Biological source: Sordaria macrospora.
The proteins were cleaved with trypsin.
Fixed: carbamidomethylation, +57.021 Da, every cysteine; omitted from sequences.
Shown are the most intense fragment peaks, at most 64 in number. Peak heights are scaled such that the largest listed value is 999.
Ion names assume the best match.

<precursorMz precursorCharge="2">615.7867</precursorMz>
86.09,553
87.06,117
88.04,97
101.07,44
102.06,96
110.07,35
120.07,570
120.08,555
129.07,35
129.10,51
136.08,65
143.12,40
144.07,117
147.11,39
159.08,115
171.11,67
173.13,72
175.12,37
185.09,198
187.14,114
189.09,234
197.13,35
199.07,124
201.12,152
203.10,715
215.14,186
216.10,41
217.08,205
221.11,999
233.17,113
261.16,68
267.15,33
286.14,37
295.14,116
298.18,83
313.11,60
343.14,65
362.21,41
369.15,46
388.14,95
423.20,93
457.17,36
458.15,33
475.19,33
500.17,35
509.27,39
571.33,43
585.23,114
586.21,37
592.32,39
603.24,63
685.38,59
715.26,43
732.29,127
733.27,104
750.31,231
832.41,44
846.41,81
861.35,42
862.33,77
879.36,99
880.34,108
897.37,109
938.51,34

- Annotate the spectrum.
  87.06 = Imm-N | 88.04 = a1 | 101.07 = Imm-Q | 102.06 = y1-H2O | 120.07 = y1 | 120.08 = Imm-F | 187.14 = internal-IT-CO | 189.09 = a2 | 197.13 = internal-IT-H2O | 199.07 = b2-H2O | 203.10 = y2-H2O | 215.14 = internal-IT | 216.10 = internal-TN | 217.08 = b2 | 221.11 = y2 | 233.17 = internal-FI-CO | 261.16 = internal-FI | 267.15 = internal-FF-CO | 295.14 = internal-FF | 313.11 = b3-H2O | 362.21 = internal-FIT | 388.14 = b4 | 423.20 = internal-QFF | 457.17 = b5-H2O | 458.15 = b5-NH3 | 509.27 = internal-FFIT | 585.23 = b6-H2O | 586.21 = b6-NH3 | 603.24 = b6 | 732.29 = b7-H2O | 733.27 = b7-NH3 | 750.31 = b7 | 879.36 = b8-H2O | 880.34 = b8-NH3 | 897.37 = b8

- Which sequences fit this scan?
  DTNGSQFFITT (confidence 99%)

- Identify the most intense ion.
  At m/z 221.11 the ion is y2, which denotes the last 2 residues (TT), charge 1+.

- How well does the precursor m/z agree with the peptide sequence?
  The calculated m/z comes out at 615.7855, for an error of +2.0 ppm.

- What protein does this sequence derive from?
  Peptidyl-prolyl cis-trans isomerase (SMACR_07541, A0A8S8ZZB6), residues 137 to 147.

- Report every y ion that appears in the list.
  y1 and y2.